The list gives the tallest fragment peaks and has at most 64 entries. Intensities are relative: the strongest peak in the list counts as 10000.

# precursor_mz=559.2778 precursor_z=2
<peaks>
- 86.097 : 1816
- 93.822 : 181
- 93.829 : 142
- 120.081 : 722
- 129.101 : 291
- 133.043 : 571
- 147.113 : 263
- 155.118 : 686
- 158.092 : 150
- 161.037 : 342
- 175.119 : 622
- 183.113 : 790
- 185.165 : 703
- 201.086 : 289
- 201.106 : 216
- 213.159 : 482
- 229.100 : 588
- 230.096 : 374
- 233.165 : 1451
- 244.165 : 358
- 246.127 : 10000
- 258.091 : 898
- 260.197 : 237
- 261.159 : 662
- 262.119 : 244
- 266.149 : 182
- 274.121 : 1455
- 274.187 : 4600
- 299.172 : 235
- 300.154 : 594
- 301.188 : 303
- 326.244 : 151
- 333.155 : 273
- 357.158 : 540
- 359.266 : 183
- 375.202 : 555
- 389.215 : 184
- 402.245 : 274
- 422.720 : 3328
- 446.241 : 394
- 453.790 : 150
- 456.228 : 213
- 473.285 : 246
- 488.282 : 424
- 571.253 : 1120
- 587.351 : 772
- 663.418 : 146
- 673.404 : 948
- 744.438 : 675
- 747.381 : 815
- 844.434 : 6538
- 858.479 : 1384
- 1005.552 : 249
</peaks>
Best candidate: C(+57.02)LPC(+57.02)VVDVR, probability 99%
Modifications: carbamidomethylation on C1 and carbamidomethylation on C4
Calculated mass: 1116.5420 Da
Precursor error: -0.8 ppm
Backbone bonds with an ion: 7 of 8
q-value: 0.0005
Precursor neutral mass: 1116.541 Da
Order not fixed by the main ion series: C1-L2
Assignments: {"y(1)": 175.119, "y(2)": 274.187, "y(3)": 389.215, "y(4)": 488.282, "y(5)": 587.351, "y(6)": 747.381, "y(7)": 844.434, "y(7)²⁺": 422.720, "b(2)": 274.121, "y(1)-NH3": 158.092, "a(1)": 133.043, "a(2)": 246.127, "int. PC(+57.02)-CO": 230.096, "int. PC(+57.02)": 258.091, "int. PC(+57.02)V": 357.158, "int. PC(+57.02)VV": 456.228, "int. PC(+57.02)VVD": 571.253, "Imm-L/I": 86.097}
Looks chimeric with: IFNAISAGVAR [z=2] - b(2) 261.159, b(3) 375.202, y(4) 402.245, b(4) 446.241, y(5) 473.285, y(8) 744.438, y(9) 858.479, y(10) 1005.552

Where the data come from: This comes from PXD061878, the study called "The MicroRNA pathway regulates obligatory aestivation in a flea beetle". Source organism: Psylliodes chrysocephalus. Conditions of this sample: material: whole body, adult females (pool of 4). The proteins had been digested by trypsin. Fragmentation: HCD; instrument: Q Exactive.